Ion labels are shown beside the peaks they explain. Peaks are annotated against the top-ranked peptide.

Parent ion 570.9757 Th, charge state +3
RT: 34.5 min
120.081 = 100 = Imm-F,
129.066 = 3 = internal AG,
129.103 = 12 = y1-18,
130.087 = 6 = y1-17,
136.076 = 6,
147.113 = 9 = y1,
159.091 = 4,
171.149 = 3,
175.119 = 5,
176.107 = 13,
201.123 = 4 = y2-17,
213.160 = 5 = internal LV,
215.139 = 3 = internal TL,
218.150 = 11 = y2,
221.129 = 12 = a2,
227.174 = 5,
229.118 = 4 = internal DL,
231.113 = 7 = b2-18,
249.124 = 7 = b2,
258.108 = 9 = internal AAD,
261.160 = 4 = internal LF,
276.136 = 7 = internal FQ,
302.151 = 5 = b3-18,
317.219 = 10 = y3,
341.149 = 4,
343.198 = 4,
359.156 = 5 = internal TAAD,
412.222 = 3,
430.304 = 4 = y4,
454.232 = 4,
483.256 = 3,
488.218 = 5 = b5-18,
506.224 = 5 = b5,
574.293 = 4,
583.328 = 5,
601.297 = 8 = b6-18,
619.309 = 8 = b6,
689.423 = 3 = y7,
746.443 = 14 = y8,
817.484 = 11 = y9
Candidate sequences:
  FTAADLFQAGGTTLVAK: 99%
PTMs: none
Chemical formula: C78H123N19O24
Calculated mass: 1709.8988 Da
Mass error: +3.8 ppm
Intensity explained: 81%
Cleavages seen: 10 of 16
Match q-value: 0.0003
Source protein: Dihydroxy-acid dehydratase (ilvD, A0A0K2GGT9)
Residues: 315-331
Taxon: Nitrospira moscoviensis
Precursor neutral mass: 1709.905 Da
Residues the ladder does not order: F1-T2, A3-D5, F7-Q8, G11-T13

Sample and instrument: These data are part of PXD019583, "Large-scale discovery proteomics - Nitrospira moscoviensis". Material from Nitrospira moscoviensis was analysed. Conditions of this sample: strain: M-1; genome: NZ_CP011801.1; material: cells; medium: NOB mineral salts medium with nitrite; setting: membrane bioreactor, steady state; extract: membrane protein fraction (DDM solubilised). Digestion: trypsin. Which instrument? Q Exactive.